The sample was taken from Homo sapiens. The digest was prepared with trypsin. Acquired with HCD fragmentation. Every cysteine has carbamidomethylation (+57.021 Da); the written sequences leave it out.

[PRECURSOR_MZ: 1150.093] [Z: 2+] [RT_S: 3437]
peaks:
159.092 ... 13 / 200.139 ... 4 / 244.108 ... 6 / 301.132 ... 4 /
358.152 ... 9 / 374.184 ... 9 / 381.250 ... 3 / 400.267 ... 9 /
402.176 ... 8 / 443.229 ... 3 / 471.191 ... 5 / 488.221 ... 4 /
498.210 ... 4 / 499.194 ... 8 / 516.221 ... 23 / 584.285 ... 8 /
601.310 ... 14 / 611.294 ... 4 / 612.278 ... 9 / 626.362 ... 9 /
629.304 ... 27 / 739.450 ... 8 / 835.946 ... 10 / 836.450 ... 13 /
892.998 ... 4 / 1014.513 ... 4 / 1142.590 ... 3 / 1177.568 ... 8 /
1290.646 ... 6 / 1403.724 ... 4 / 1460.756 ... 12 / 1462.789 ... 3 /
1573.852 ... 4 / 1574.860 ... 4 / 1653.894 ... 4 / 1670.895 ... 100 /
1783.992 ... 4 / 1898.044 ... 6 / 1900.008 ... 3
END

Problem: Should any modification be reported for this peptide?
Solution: No, none to report.

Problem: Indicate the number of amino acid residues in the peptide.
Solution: 20 residues long.

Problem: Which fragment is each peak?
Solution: y3 +PRK at 400.267 | y5 +PE at 626.362 | y6 +L at 739.450 | y8 +CD at 1014.513 | y9 +Y at 1177.568 | y10 +L at 1290.646 | y11 +L at 1403.724 | y12 +G at 1460.756 | y13 +I at 1573.852 | y14 +P at 1670.895 | y14 2+ at 835.946 | y15 +I at 1783.992 | y16 +N at 1898.044 | b4 at 402.176 | b5 +N at 516.221 | b6 +I at 629.304 | y7-H2O at 836.450 | y14-NH3 at 1653.894 | b5-H2O at 498.210 | b5-NH3 at 499.194 | b6-H2O at 611.294 | b6-NH3 at 612.278 | a4 at 374.184 | a6 at 601.310 | internal-GW at 244.108 | internal-WN at 301.132 | internal-GWN at 358.152 | internal-IPIG at 381.250 | immonium W at 159.092 | y13 isotope at 1574.860

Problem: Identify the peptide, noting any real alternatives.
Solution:
#1 SAGWNIPIGLLYCDLPEPRK | 0.99

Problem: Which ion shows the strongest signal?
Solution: The ion at m/z 1670.895 is y14, corresponding to the last 14 residues (PIGLLYCDLPEPRK), charge 1+.

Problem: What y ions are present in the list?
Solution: y3, y5, y6, y8, y9, y10, y11, y12, y13, y14, y15 and y16.